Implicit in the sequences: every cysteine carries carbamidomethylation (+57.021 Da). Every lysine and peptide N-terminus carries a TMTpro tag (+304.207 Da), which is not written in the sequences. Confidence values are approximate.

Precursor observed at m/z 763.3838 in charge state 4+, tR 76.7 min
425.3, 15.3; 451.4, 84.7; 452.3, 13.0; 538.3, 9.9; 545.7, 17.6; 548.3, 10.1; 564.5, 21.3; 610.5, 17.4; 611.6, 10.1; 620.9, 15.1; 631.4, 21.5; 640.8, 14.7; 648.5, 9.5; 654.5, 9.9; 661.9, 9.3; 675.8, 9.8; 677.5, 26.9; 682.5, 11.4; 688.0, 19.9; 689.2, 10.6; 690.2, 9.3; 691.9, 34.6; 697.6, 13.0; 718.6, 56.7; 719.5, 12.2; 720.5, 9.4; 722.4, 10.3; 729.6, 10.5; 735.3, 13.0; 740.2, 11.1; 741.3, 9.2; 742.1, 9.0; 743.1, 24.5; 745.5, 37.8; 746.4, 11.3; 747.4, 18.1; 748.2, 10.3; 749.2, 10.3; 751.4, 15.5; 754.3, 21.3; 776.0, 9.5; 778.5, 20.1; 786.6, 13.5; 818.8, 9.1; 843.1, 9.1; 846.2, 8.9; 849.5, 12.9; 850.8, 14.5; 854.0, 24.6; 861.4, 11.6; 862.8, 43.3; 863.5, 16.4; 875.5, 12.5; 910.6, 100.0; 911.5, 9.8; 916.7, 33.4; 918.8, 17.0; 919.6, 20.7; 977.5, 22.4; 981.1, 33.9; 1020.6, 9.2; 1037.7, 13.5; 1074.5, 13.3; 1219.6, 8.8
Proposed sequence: SQEEAQLEMEAM(+15.99)LEDTGLHHK
Assignment confidence: 95%
Mods: oxidation on M12
Formula: C116[13C]14H210N30[15N]4O45S2
Theoretical neutral mass: 3049.4982 Da
Bond coverage: 7 of 20
Taxon: Homo sapiens
Order taken from the database: S1-E4, A5-Q6, M9-E10, M12-H20
Peaks accounted for: 451.4: y1, 452.3: y1 13C, 631.4: b3-H2O, 691.9: y15+++, 776.0: b11++, 778.5: b4, 786.6: y11++, 849.5: b5 or b12++, 916.7: y13++, 977.5: b6, 981.1: y14++, 1037.7: y15++, 1219.6: b8

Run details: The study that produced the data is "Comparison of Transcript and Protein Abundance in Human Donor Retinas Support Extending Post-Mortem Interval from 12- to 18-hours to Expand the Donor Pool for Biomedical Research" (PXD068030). Organism(s): Homo sapiens. The peptides result from digestion with trypsin. Tandem mass spectra were obtained on Orbitrap Eclipse by means of CID fragmentation. Fragment m/z values are accurate only to about 0.5.